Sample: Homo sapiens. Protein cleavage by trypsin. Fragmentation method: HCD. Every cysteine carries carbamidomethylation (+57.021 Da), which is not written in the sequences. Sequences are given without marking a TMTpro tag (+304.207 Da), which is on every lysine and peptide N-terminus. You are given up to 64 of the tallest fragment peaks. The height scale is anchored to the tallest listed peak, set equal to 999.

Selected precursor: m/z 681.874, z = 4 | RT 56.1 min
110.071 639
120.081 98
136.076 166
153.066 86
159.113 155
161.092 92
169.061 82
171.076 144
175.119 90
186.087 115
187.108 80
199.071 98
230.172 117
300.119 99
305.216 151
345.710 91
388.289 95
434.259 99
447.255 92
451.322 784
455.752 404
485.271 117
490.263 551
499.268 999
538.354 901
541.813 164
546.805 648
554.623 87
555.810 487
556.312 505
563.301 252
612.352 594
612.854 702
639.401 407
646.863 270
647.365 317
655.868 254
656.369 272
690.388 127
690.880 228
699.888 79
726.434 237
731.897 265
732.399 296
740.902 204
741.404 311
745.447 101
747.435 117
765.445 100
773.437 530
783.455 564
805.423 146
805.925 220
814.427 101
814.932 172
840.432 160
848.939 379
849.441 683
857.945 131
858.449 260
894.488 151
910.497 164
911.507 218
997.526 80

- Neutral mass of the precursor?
  A neutral mass of 2723.467 Da follows from (m/z − 1.00728) × 4.

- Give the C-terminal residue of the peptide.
  It is lysine (K).

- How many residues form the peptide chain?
  Length: 20 residues.

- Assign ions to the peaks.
  451.32 [y1], 538.35 [y2], 639.40 [y3], 726.43 [y4], 783.46 [y5], 911.51 [y6], 434.26 [b1], 563.30 [b2], 773.44 [b4], 910.50 [b5], 455.75 [b5^2+], 997.53 [b6], 499.27 [b6^2+], 555.81 [b7^2+], 612.35 [b8^2+], 655.87 [b9^2+], 814.43 [b12^2+], 857.95 [b13^2+], 765.45 [y5-H2O], 894.49 [y6-NH3], 447.26 [y6-H2O^2+], 490.26 [b6-H2O^2+], 546.81 [b7-H2O^2+], 646.86 [b9-H2O^2+], 740.90 [b11-H2O^2+], 805.42 [b12-H2O^2+], 848.94 [b13-H2O^2+], 745.45 [a4], 159.11 [internal SV-CO], 186.09 [internal QG], 187.11 [internal SV], 110.07 [imm H], 305.22 [intact tag], 556.31 [b7^2+ isotope], 612.85 [b8^2+ isotope], 647.37 [b9-H2O^2+ isotope], 656.37 [b9^2+ isotope], 741.40 [b11-H2O^2+ isotope], 805.93 [b12-H2O^2+ isotope], 814.93 [b12^2+ isotope], 849.44 [b13-H2O^2+ isotope], 858.45 [b13^2+ isotope]

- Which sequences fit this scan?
  EEPLHSIISSTESVQGSTSK
Probability correct: 0.90
Other contenders: none found

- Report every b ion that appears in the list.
  b1, b2, b4, b5, b6, b7, b8, b9, b12 and b13.

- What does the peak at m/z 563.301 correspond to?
  Ion: b2. m/z: 563.301. Corresponds to the first 2 residues (EE), charge 1+.

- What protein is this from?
  Heat shock protein 75 kDa, mitochondrial (TRAP1, Q12931), residues 68 to 87.